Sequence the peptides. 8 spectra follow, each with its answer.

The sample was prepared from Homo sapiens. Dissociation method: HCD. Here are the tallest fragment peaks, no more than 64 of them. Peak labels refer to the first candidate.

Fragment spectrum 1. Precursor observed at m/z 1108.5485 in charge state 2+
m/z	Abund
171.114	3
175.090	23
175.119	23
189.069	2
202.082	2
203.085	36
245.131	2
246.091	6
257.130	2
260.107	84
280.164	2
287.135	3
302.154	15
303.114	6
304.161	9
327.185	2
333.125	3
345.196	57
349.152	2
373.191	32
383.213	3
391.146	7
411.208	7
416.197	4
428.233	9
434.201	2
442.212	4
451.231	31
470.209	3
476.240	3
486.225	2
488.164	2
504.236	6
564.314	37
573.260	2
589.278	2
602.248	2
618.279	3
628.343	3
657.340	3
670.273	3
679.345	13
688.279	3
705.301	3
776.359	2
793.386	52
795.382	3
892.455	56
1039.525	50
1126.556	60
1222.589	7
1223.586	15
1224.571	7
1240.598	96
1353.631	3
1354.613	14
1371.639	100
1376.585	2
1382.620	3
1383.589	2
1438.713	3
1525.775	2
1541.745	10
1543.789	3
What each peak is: 175.119 (y1 +R) | 304.161 (y2 +E) | 451.231 (y3 +F) | 564.314 (y4 +I) | 679.345 (y5 +D) | 793.386 (y6 +N) | 892.455 (y7 +V) | 1039.525 (y8 +F) | 1126.556 (y9 +S) | 1240.598 (y10 +N) | 1371.639 (y11 +M) | 1541.745 (y13 +GI) | 171.114 (b2 +GI) | 287.135 (y2-NH3) | 434.201 (y3-NH3) | 776.359 (y6-NH3) | 1222.589 (y10-H2O) | 1353.631 (y11-H2O) | 1354.613 (y11-NH3) | 657.340 (b7-H2O) | 175.090 (AM-CO internal) | 189.069 (MG internal) | 202.082 (NS internal) | 203.085 (AM internal) | 245.131 (IM internal) | 246.091 (MN internal) | 260.107 (AMG internal) | 302.154 (MGI internal) | 333.125 (MNS internal) | 349.152 (NSF internal) | 373.191 (AMGI internal) | 416.197 (GIMN internal)
Plausible peptides:
- GISSKAMGIMNSFVNDIFER (near certain)
Mass error: +2.7 ppm

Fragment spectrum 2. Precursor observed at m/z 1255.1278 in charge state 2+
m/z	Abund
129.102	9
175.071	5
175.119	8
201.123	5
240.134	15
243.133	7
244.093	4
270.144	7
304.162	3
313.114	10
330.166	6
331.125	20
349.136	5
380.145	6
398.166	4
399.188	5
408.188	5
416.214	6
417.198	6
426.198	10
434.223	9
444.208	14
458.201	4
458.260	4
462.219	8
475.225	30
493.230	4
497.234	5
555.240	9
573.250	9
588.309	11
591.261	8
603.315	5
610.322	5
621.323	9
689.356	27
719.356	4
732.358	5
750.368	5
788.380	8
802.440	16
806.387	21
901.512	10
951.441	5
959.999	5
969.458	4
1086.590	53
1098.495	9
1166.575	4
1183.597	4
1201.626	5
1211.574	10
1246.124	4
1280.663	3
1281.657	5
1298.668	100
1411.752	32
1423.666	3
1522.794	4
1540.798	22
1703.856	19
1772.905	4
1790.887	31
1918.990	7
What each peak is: 175.119 (y1 +R) | 304.162 (y2 +E) | 475.225 (y4 +GN) | 588.309 (y5 +I) | 689.356 (y6 +T) | 802.440 (y7 +I) | 901.512 (y8 +V) | 1086.590 (y10 +GQ) | 1201.626 (y11 +D) | 1298.668 (y12 +P) | 1411.752 (y13 +L) | 1540.798 (y14 +E) | 1703.856 (y15 +Y) | 1790.887 (y16 +S) | 1918.990 (y17 +K) | 959.999 (y17++) | 175.071 (b2 +SS) | 349.136 (b4 +SS) | 462.219 (b5 +L) | 591.261 (b6 +E) | 719.356 (b7 +K) | 806.387 (b8 +S) | 969.458 (b9 +Y) | 1098.495 (b10 +E) | 1211.574 (b11 +L) | 1423.666 (b13 +PD) | 458.201 (y4-NH3) | 1183.597 (y11-H2O) | 1280.663 (y12-H2O) | 1522.794 (y14-H2O) | 244.093 (b3-H2O) | 331.125 (b4-H2O) | 444.208 (b5-H2O) | 573.250 (b6-H2O) | 788.380 (b8-H2O) | 951.441 (b9-H2O) | 434.223 (a5) | 1246.124 (precursor-H2O++) | 201.123 (SL internal) | 243.133 (LE internal) | 330.166 (SLE internal) | 380.145 (SYE internal) | 398.166 (PDGQ internal) | 417.198 (SSLE internal) | 458.260 (SLEK internal) | 493.230 (SYEL internal) | 497.234 (PDGQV internal) | 610.322 (PDGQVI internal) | 1281.657 (y12-H2O 13C)
Plausible peptides:
- SSSSLEKSYELPDGQVITIGNER (near certain)
Mass error: +2.7 ppm

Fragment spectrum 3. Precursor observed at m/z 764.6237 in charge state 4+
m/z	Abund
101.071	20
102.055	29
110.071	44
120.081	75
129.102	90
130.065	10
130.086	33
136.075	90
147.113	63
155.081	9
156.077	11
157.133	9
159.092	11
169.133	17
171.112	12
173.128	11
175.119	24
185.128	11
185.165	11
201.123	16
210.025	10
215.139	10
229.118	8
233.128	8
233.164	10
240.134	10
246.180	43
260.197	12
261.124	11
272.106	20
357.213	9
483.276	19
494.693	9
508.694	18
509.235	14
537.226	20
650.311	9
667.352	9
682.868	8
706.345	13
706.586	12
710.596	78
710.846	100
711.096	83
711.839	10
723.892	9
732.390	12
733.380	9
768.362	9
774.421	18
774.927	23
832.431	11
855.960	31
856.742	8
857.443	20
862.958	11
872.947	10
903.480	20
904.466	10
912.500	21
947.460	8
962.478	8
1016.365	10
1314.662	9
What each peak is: 147.113 (y1 +K) | 246.180 (y2 +V) | 667.352 (y11++) | 723.892 (y12++ +L) | 774.421 (y13++ +T) | 855.960 (y14++ +Y) | 912.500 (y15++ +L) | 856.742 (y21+++) | 129.102 (y1-H2O) | 130.086 (y1-NH3) | 357.213 (y3-H2O) | 947.460 (y8-H2O) | 903.480 (y15-H2O++) | 102.055 (Imm-E) | 110.071 (Imm-H) | 120.081 (Imm-F) | 136.075 (Imm-Y) | 774.927 (y13++ 13C)
Plausible peptides:
- [Carbamyl]-RC[Carbamidomethyl]KDDEFTHLYTLIVRPDNTYEVK (very likely)
Mass error: -6.9 ppm

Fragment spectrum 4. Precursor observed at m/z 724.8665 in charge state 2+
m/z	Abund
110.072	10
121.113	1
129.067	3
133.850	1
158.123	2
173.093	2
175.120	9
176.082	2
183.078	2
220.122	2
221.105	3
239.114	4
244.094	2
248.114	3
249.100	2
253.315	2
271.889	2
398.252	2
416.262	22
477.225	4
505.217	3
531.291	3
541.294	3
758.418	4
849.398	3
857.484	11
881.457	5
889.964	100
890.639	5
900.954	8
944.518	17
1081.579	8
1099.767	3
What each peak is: 175.120 (y1 +R) | 416.262 (y3 +QL) | 531.291 (y4 +D) | 758.418 (y6 +QV) | 857.484 (y7 +V) | 944.518 (y8 +S) | 1081.579 (y9 +H) | 541.294 (y9++) | 505.217 (b4) | 398.252 (y3-H2O) | 477.225 (a4) | 110.072 (Imm-H)
Plausible peptides:
- [Gln->pyro-Glu]-QQQHSVQVDQLR (near certain)
Mass error: +1.1 ppm

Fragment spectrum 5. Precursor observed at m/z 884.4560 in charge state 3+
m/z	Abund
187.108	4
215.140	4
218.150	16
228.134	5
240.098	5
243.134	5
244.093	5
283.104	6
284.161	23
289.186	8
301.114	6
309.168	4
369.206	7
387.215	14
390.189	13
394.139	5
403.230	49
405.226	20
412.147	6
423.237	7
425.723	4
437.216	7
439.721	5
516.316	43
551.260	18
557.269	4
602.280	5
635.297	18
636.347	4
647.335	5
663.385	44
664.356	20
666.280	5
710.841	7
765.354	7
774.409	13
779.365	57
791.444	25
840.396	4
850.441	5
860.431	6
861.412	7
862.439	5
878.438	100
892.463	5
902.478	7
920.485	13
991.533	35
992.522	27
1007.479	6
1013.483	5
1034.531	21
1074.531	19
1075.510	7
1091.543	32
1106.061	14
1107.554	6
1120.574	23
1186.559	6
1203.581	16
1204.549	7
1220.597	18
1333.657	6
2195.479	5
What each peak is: 218.150 (y2 +AK) | 289.186 (y3 +A) | 403.230 (y4 +N) | 516.316 (y5 +I) | 663.385 (y6 +F) | 791.444 (y7 +Q) | 920.485 (y8 +E) | 1034.531 (y9 +N) | 1091.543 (y10 +G) | 1220.597 (y11 +E) | 1333.657 (y12 +L) | 774.409 (y7-NH3) | 902.478 (y8-H2O) | 1074.531 (y10-NH3) | 1203.581 (y11-NH3) | 602.280 (y11-NH3++) | 215.140 (IE-CO internal) | 228.134 (NI internal) | 243.134 (IE internal) | 244.093 (NE internal) | 283.104 (EGN-H2O internal) | 301.114 (EGN internal) | 437.216 (LGEH internal)
Plausible peptides:
- [Carbamyl]-QVRLGEHNIEVLEGNEQFINAAK (near certain)
Mass error: -0.1 ppm

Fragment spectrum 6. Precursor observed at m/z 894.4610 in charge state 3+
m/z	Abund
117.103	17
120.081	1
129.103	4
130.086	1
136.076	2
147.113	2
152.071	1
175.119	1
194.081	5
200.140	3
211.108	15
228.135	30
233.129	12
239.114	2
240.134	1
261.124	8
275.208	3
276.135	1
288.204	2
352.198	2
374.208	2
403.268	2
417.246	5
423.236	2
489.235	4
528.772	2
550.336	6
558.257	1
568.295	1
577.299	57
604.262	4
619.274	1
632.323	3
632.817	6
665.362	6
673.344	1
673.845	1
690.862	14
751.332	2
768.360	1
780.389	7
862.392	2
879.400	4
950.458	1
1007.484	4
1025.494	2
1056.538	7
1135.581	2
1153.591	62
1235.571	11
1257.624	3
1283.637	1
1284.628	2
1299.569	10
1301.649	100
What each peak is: 147.113 (y1 +K) | 275.208 (y2 +K) | 403.268 (y3 +Q) | 550.336 (y4 +F) | 665.362 (y5 +D) | 780.389 (y6 +D) | 1056.538 (y8 +YL) | 528.772 (y8++) | 1153.591 (y9 +P) | 577.299 (y9++) | 690.862 (y11++ +VQ) | 129.103 (y1-H2O) | 130.086 (y1-NH3) | 1135.581 (y9-H2O) | 568.295 (y9-H2O++) | 632.323 (y10-H2O++) | 632.817 (y10-NH3++) | 200.140 (KA internal) | 228.135 (VQ internal) | 233.129 (PY-CO internal) | 261.124 (PY internal) | 276.135 (FQ internal) | 374.208 (PYL internal) | 489.235 (PYLD internal) | 604.262 (PYLDD internal) | 751.332 (PYLDDF internal) | 120.081 (Imm-F) | 136.076 (Imm-Y)
Plausible peptides:
- [Acetyl]-MSKDLEEVKAKVQPYLDDFQKK (very likely)
Mass error: -6.3 ppm

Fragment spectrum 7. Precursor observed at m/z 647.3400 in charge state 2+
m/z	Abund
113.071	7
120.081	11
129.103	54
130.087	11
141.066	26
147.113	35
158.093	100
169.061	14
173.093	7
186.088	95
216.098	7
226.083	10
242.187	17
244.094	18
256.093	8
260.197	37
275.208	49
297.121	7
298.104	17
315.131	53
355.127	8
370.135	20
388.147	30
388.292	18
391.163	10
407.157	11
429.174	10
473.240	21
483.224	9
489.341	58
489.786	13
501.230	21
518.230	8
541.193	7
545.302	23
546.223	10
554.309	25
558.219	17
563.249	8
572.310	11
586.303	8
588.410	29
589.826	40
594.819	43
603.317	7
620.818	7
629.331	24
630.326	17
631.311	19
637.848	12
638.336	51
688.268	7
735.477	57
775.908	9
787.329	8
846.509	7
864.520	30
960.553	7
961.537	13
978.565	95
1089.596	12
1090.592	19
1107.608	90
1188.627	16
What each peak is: 147.113 (y1 +K) | 275.208 (y2 +K) | 388.292 (y3 +I) | 489.341 (y4 +T) | 588.410 (y5 +V) | 735.477 (y6 +F) | 864.520 (y7 +E) | 978.565 (y8 +N) | 489.786 (y8++) | 1107.608 (y9 +E) | 554.309 (y9++) | 589.826 (y10++ +A) | 186.088 (b2 +NA) | 315.131 (b3 +E) | 429.174 (b4 +N) | 558.219 (b5 +E) | 129.103 (y1-H2O) | 130.087 (y1-NH3) | 846.509 (y7-H2O) | 960.553 (y8-H2O) | 961.537 (y8-NH3) | 1089.596 (y9-H2O) | 545.302 (y9-H2O++) | 169.061 (b2-NH3) | 297.121 (b3-H2O) | 298.104 (b3-NH3) | 541.193 (b5-NH3) | 787.329 (b7-NH3) | 158.093 (a2) | 637.848 (precursor-H2O++) | 638.336 (precursor-NH3++) | 216.098 (EN-CO internal) | 226.083 (EN-H2O internal) | 242.187 (IK internal) | 244.094 (EN internal) | 391.163 (NEF internal) | 120.081 (Imm-F) | 1090.592 (y9-H2O 13C)
Plausible peptides:
- NAENEFVTIKK picked at isotope +1 (very likely)

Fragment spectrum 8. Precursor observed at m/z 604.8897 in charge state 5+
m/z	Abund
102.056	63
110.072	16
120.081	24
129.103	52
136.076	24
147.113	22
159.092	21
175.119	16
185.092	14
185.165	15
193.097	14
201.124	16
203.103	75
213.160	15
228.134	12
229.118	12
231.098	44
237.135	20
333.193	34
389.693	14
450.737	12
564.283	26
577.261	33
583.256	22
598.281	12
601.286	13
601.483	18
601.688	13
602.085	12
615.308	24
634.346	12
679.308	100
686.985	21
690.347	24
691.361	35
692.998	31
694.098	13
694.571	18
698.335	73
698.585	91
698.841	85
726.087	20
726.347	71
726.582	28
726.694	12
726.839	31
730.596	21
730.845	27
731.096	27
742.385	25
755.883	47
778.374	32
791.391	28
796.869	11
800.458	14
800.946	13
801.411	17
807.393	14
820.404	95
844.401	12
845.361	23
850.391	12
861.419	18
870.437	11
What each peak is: 147.113 (y1 +K) | 333.193 (y2 +W) | 577.261 (y4 +DE) | 690.347 (y5 +L) | 791.391 (y6 +T) | 692.998 (y17+++) | 231.098 (b2 +TE) | 845.361 (b7) | 129.103 (y1-H2O) | 203.103 (a2) | 601.286 (precursor-H2O^5) | 601.483 (precursor-NH3^5) | 102.056 (Imm-E) | 159.092 (Imm-W) | 601.688 (precursor-NH3^5 13C)
Plausible peptides:
- TENKENEVEEVKEEGPKEMTLDEWK (very likely)
Mass error: +5.1 ppm